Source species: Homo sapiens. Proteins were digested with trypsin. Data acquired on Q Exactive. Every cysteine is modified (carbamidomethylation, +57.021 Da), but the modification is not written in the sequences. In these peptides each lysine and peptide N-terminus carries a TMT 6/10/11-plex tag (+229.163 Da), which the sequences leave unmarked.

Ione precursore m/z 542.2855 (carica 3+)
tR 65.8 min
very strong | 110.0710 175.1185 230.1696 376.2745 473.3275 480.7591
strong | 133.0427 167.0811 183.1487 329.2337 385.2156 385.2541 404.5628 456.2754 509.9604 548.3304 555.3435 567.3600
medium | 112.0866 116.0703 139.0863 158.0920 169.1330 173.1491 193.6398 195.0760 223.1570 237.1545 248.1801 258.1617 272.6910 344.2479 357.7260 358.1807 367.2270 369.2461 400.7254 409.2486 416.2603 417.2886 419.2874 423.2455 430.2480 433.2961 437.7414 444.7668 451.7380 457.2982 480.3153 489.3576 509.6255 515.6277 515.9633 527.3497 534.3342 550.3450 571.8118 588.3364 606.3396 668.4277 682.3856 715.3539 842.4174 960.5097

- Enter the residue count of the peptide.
  Residues: 11.

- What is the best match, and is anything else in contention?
  RSVICDIS[Phospho]PLR (0.99)

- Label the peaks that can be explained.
  112.0866 imm. R-NH3; 133.0427 imm. C(cam); 158.0920 y1-NH3; 175.1185 y1; 193.6398 b1²⁺; 230.1696 cleaved tag; 237.1545 b2²⁺; 385.2541 y3; 423.2455 b5²⁺; 456.2754 b2-NH3; 480.7591 b6²⁺; 509.6255 precursor-H3PO4³⁺; 509.9604 precursor-H3PO4³⁺ iso1; 555.3435 b3-NH3; 567.3600 y5-H3PO4; 571.8118 b8-H3PO4²⁺; 668.4277 b4-NH3; 682.3856 y6-H3PO4; 842.4174 y7-H3PO4; 960.5097 b6

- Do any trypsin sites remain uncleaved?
  No cut occurred after R1, so the count is 1.

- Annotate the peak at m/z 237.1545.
  The ion b2²⁺ gives the peak at m/z 237.1545; it corresponds to the first 2 residues (RS), charge 2+.

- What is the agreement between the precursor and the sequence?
  Taking 542.2863 as the calculated m/z, the error equals -1.5 ppm.

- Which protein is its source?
  Transcription factor 20 (TCF20, Q9UGU0), residues 864 to 874.